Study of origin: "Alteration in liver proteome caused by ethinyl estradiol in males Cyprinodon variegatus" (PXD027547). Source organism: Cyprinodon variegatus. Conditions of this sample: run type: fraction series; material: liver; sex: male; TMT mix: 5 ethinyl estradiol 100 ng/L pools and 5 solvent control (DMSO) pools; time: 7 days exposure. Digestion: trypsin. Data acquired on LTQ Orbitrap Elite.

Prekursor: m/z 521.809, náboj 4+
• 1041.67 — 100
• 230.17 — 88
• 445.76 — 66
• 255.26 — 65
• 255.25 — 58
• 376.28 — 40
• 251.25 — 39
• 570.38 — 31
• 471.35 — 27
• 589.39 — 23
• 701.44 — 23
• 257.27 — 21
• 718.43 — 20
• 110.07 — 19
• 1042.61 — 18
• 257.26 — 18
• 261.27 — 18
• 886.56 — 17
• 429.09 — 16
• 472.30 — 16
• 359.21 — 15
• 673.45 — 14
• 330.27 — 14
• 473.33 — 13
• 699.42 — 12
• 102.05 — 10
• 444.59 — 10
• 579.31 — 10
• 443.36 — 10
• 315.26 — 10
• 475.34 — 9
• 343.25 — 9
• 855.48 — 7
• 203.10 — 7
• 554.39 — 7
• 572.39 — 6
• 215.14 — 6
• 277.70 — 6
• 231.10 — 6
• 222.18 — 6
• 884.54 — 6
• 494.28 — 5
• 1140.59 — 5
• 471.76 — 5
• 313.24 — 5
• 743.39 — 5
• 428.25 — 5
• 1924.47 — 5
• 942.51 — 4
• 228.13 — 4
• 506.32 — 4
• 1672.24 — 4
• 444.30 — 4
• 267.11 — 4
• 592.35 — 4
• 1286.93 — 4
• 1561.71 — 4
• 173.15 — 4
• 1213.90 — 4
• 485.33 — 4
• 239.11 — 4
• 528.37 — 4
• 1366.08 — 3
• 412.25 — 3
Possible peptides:
* K[+229.1629]LTEIINTSHENVK[+229.1629] (very high)
PTMs: a TMT 6/10/11-plex tag on K1 and a TMT 6/10/11-plex tag on K14 | Monoisotopic mass: 2083.2043 Da | Share of listed intensity explained: 37% | Backbone bonds with an ion: 10 of 13 | Species: Cyprinodon variegatus | Observed mass: 2083.207 Da
Annotation: y1 = 376.28, y2 = 475.34, y3 = 589.39, y4 = 718.43, y5 = 855.48, y5(2+) = 428.25, y6 = 942.51, y6(2+) = 471.76, y8(2+) = 579.31, b2 = 471.35, b3 = 572.39, b4 = 701.44, y8-17 = 1140.59, b3-18 = 554.39, b3-18(2+) = 277.70, a1 = 330.27, a2 = 443.36, a4 = 673.45, prec(2+) = 1042.61, imm E = 102.05, imm H = 110.07, intact tag = 230.17